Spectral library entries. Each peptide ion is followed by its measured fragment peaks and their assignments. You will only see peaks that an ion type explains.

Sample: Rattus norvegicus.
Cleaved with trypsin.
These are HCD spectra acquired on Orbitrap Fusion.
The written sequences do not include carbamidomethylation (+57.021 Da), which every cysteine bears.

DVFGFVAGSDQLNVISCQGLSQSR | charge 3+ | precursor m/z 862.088
120.081   20 "immonium F"
175.119   5 "y1+"
187.108   18 "a2+"
215.103   15 "b2+"
248.070   4 "int. SC"
262.151   12 "y2+"
352.166   4 "int. FGF"
362.171   6 "b3+"
390.209   8 "y3+"
419.192   18 "b4+"
451.234   4 "int. VFGF"
468.220   4 "y8++"
477.241   32 "y4+"
538.266   11 "a5+"
548.250   4 "b5-H2O+"
566.260   20 "b5+"
590.326   8 "y5+"
647.347   37 "y6+"
665.329   15 "b6+"
736.366   10 "b7+"
758.382   5 "y7-NH3+"
775.405   20 "y7+"
793.387   3 "b8+"
935.436   26 "y8+"
1004.463   4 "y9-H2O+"
1005.450   7 "y9-NH3+"
1022.468   100 "y9+"
1118.533   3 "y10-NH3+"
1123.503   6 "b11+"
1135.553   57 "y10+"
1234.619   13 "y11+"
1332.622   3 "b13-H2O+"
1348.665   16 "y12+"
1449.702   6 "b14+"
1461.747   5 "y13+"
Assignment confidence: 99%

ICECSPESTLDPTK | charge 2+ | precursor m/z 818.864
129.102   3 "y1-H2O+"
130.086   3 "y1-NH3+"
133.043   8 "immonium C(cam)"
147.113   6 "y1+"
246.128   14 "a2+"
248.160   4 "y2+"
262.086   6 "int. CE-CO"
274.122   51 "b2+"
290.081   24 "int. CE"
345.213   41 "y3+"
359.100   3 "int. ECS-H2O"
377.112   3 "int. ECS"
403.164   24 "b3+"
450.111   14 "int. CEC"
460.241   16 "y4+"
494.253   4 "y9++"
535.198   4 "a4+"
537.139   5 "int. CECS"
563.189   6 "b4+"
573.328   6 "y5+"
632.217   4 "b5-H2O+"
643.292   17 "int. PESTLD"
650.230   4 "b5+"
674.373   7 "y6+"
753.317   8 "y13-H2O++"
753.816   8 "y13-NH3++"
761.401   14 "y7+"
809.861   3 "parent-H2O++"
969.493   3 "y9-H2O+"
987.499   100 "y9+"
1056.521   3 "y10-H2O+"
1074.531   51 "y10+"
1217.536   5 "y11-NH3+"
1234.562   49 "y11+"
1292.519   5 "b11+"
1345.597   10 "y12-H2O+"
1363.605   65 "y12+"
1523.629   7 "y13+"
Assignment confidence: 99%